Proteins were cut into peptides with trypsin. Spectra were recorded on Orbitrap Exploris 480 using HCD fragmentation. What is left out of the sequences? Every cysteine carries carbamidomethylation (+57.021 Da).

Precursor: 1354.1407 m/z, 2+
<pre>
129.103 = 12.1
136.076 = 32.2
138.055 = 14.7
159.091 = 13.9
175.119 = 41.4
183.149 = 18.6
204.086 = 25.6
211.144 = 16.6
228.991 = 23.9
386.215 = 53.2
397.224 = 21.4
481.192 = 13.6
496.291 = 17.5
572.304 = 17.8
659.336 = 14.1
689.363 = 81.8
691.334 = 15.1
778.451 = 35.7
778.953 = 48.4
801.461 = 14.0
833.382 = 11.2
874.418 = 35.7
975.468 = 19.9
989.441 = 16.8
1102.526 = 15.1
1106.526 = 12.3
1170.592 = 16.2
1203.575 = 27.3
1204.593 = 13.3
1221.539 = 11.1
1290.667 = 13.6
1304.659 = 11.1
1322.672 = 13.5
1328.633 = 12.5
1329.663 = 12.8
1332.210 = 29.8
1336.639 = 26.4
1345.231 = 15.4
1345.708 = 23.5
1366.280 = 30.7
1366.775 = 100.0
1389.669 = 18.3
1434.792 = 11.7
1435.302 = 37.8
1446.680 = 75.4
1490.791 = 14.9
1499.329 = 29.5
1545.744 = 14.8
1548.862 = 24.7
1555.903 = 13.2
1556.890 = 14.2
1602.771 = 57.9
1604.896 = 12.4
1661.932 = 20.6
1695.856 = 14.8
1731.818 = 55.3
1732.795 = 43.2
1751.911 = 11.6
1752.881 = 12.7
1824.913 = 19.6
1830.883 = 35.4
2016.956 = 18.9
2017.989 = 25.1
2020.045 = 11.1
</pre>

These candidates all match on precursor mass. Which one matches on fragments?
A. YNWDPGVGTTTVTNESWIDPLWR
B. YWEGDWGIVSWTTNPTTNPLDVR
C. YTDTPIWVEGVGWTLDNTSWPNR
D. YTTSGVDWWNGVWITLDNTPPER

YTDTPIWVEGVGWTLDNTSWPNR, listed as C. Matched b and y ions by option: 1 for A, 1 for B, 15 for C and 1 for D.

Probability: 0.99
Annotation: 136.08: immonium Y, 159.09: immonium W, 175.12: y1, 386.22: y3, 397.22: internal-PIW, 481.19: b4, 496.29: internal-PIWV, 691.33: b6, 874.42: y7, 989.44: y8, 1102.53: y9, 1203.58: y10, 1389.67: y11, 1446.68: y12, 1545.74: y13, 1602.77: y14, 1731.82: y15, 1830.88: y16, 2016.96: y17